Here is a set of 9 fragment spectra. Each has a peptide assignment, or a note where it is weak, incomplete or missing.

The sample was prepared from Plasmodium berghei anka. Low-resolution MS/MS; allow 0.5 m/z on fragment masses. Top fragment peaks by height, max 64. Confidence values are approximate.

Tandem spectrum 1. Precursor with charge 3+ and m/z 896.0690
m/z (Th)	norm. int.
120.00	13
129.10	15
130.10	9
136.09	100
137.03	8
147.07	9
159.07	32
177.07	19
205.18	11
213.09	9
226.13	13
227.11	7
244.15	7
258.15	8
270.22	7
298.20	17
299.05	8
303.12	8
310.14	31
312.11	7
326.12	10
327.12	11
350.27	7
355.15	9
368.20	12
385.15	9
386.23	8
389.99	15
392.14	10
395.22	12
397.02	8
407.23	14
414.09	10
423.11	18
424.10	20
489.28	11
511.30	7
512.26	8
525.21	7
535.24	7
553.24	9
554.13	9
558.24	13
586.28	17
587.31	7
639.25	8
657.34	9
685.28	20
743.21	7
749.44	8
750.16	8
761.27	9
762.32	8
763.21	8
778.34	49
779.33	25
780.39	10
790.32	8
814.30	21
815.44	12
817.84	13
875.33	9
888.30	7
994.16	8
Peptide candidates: unassigned

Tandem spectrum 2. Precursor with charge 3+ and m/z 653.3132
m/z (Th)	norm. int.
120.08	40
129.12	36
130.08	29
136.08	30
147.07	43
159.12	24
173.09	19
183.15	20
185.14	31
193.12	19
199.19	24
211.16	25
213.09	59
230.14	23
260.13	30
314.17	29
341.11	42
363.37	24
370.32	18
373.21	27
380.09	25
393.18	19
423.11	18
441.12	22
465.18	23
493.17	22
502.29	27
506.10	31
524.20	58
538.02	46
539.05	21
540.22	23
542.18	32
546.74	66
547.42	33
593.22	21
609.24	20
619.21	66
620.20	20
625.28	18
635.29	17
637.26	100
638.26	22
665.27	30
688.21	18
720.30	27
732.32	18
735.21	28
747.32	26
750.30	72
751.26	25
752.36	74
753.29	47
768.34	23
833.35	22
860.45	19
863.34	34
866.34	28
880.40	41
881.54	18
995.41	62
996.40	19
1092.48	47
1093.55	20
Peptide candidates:
* SS[Phospho]FHTIIPDQSYELIK (0.50)
* S[Phospho]SFHTIIPDQSYELIK (0.25)
* SSFHT[Phospho]IIPDQSYELIK (0.20)
The site of the modification is ambiguous.
Ions assigned for the leading candidate: 147.07 (y1+), 260.13 (y2+), 373.21 (y3+), 502.29 (y4+), 665.27 (y5+), 752.36 (y6+), 880.40 (y7+), 995.41 (y8+), 1092.48 (y9+), 546.74 (y9++), 866.34 (b7+), 540.22 (b9++), 129.12 (y1-H2O+), 441.12 (b4-H3PO4+), 542.18 (b5-H3PO4+), 735.21 (b6-H2O+), 768.34 (b7-H3PO4+), 120.08 (F immonium), 136.08 (Y immonium), 881.54 (y7+ isotope), 996.40 (y8+ isotope), 1093.55 (y9+ isotope)

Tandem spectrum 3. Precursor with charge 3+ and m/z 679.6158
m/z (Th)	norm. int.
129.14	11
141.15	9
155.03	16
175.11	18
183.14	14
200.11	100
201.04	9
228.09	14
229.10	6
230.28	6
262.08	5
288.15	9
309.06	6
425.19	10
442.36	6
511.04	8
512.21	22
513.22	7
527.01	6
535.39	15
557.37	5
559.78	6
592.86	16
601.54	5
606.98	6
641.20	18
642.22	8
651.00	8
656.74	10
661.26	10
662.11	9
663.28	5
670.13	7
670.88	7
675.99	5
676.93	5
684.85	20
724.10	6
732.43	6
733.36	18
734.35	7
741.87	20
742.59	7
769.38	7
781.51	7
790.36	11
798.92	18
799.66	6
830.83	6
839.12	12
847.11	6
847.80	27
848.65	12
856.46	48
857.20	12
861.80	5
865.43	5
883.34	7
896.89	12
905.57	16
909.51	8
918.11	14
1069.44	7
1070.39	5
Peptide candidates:
* NIDNNS[Phospho]DDGENKESHIR (0.99)
Ions assigned: 175.11 (y1+), 288.15 (y2+), 425.19 (y3+), 512.21 (y4+), 641.20 (y5+), 769.38 (y6+), 442.36 (y7++), 1069.44 (y9+), 535.39 (y9++), 592.86 (y10++), 847.80 (y14++), 905.57 (y15++), 228.09 (b2+), 865.43 (y7-H2O+), 684.85 (y12-H3PO4++), 741.87 (y13-H3PO4++), 798.92 (y14-H3PO4++), 856.46 (y15-H3PO4++), 200.11 (a2+), 642.22 (y5+ isotope), 1070.39 (y9+ isotope)

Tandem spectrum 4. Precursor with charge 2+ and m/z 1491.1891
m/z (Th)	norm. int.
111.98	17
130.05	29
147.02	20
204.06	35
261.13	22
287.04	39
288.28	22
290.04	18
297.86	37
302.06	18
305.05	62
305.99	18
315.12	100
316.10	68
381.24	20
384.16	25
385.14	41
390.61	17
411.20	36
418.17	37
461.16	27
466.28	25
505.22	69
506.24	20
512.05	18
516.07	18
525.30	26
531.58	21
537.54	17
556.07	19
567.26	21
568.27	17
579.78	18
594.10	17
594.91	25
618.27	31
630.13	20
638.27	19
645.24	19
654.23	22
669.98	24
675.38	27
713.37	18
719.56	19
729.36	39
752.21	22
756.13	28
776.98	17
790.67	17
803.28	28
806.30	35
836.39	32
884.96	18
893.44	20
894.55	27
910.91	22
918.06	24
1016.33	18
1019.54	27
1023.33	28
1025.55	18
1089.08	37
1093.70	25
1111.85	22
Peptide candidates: unidentified

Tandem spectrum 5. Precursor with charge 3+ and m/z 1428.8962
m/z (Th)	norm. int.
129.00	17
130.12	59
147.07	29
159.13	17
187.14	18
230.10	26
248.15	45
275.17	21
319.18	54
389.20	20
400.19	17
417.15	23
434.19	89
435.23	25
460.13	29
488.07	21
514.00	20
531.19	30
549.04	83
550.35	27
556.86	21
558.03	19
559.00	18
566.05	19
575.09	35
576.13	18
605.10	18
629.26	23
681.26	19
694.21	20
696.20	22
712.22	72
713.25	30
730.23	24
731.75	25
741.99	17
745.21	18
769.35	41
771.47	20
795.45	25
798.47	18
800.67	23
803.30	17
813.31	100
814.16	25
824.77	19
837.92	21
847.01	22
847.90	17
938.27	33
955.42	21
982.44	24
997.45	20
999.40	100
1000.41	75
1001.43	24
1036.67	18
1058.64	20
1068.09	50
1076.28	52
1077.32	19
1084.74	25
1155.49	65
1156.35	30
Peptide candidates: unassigned

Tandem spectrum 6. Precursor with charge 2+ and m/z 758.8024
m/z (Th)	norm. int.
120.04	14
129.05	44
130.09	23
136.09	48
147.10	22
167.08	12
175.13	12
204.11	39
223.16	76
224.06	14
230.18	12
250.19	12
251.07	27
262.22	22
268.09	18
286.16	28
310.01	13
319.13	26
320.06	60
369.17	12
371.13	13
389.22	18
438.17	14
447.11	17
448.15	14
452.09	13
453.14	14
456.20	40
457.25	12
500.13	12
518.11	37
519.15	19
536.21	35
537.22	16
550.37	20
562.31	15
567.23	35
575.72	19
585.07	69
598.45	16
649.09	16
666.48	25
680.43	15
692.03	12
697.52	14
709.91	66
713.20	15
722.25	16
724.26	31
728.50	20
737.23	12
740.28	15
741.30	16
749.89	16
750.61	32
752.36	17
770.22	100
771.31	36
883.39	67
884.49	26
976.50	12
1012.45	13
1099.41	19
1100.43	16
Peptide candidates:
* SYS[Phospho]SEIGQEHDGK (0.90)
* S[Phospho]YSSEIGQEHDGK (0.10)
The site of the modification is ambiguous.
Ions assigned for the leading candidate: 147.10 (y1+), 204.11 (y2+), 319.13 (y3+), 456.20 (y4+), 713.20 (y6+), 770.22 (y7+), 883.39 (y8+), 1012.45 (y9+), 1099.41 (y10+), 550.37 (y10++), 251.07 (b2+), 129.05 (y1-H2O+), 438.17 (y4-H2O+), 567.23 (y5-H2O+), 320.06 (b3-H3PO4+), 536.21 (b5-H3PO4+), 223.16 (a2+), 585.07 (y5+ or y11-H3PO4++), 709.91 (parent-H3PO4++), 749.89 (parent-H2O++), 136.09 (Y immonium), 457.25 (y4+ isotope), 537.22 (b5-H3PO4+ isotope), 771.31 (y7+ isotope), 884.49 (y8+ isotope)

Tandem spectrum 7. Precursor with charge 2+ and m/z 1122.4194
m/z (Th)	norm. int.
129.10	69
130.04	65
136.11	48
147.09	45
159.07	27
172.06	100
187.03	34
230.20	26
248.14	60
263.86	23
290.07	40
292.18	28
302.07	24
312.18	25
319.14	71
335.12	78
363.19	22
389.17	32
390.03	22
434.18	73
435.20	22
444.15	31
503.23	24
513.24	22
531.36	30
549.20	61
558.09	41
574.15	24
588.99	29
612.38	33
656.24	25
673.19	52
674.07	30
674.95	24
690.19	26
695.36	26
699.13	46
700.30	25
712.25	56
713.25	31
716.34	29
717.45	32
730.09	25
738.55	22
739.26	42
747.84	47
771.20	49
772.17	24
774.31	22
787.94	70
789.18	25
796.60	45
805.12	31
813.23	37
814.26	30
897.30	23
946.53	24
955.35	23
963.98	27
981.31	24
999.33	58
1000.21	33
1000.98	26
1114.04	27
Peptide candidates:
* Q[Deamidated]Y[Phospho]ANDN[Deamidated]GVDGEWTYDDATK (0.70)
* QY[Phospho]AN[Deamidated]DN[Deamidated]GVDGEWTYDDATK (0.25)
The site of the modification is ambiguous.
Ions assigned for the leading candidate: 147.09 (y1+), 248.14 (y2+), 319.14 (y3+), 434.18 (y4+), 549.20 (y5+), 712.25 (y6+), 813.23 (y7+), 999.33 (y8+), 444.15 (b3+), 558.09 (b4+), 673.19 (b5+), 129.10 (y1-H2O+), 302.07 (y3-NH3+), 981.31 (y8-H2O+), 656.24 (b5-NH3+), 136.11 (Y immonium), 159.07 (W immonium), 435.20 (y4+ isotope), 674.07 (b5+ isotope), 713.25 (y6+ isotope), 1000.21 (y8+ isotope)

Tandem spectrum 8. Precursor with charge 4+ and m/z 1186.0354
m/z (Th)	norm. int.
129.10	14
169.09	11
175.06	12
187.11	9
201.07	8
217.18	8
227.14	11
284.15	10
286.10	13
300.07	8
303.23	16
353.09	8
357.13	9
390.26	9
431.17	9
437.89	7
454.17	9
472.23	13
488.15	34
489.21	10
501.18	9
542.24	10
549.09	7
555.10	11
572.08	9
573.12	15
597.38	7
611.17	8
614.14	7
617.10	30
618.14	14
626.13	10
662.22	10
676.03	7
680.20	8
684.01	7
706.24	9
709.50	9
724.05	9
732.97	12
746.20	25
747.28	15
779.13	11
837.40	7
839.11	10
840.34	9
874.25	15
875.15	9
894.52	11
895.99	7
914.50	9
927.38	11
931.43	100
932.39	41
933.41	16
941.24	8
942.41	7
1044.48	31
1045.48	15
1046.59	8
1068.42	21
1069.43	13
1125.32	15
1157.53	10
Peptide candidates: unassigned

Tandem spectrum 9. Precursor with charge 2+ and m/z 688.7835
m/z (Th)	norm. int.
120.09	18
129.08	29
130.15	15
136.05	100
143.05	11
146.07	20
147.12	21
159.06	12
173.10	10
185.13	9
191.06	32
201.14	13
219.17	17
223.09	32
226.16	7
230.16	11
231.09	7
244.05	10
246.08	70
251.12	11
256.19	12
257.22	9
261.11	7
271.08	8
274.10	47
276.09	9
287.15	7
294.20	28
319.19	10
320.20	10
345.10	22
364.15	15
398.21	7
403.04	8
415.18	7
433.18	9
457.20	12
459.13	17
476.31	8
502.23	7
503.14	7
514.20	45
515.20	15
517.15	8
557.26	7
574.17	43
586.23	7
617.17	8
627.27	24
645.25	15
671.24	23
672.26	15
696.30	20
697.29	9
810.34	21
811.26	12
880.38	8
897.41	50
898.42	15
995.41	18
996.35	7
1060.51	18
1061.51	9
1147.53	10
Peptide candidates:
* MSYSNS[Phospho]IGYFK (0.85)
* MSYS[Phospho]NSIGYFK (0.10)
The site of the modification is ambiguous.
Ions assigned for the leading candidate: 147.12 (y1+), 294.20 (y2+), 457.20 (y3+), 514.20 (y4+), 627.27 (y5+), 995.41 (y8+), 219.17 (b2+), 129.08 (y1-H2O+), 276.09 (y2-H2O+), 696.30 (y6-H3PO4+), 810.34 (y7-H3PO4+), 897.41 (y8-H3PO4+), 1060.51 (y9-H3PO4+), 1147.53 (y10-H3PO4+), 574.17 (y10-H3PO4++), 201.14 (b2-H2O+), 364.15 (b3-H2O+), 191.06 (a2+), 120.09 (F immonium), 136.05 (Y immonium), 515.20 (y4+ isotope), 697.29 (y6-H3PO4+ isotope), 811.26 (y7-H3PO4+ isotope), 898.42 (y8-H3PO4+ isotope), 996.35 (y8+ isotope), 1061.51 (y9-H3PO4+ isotope)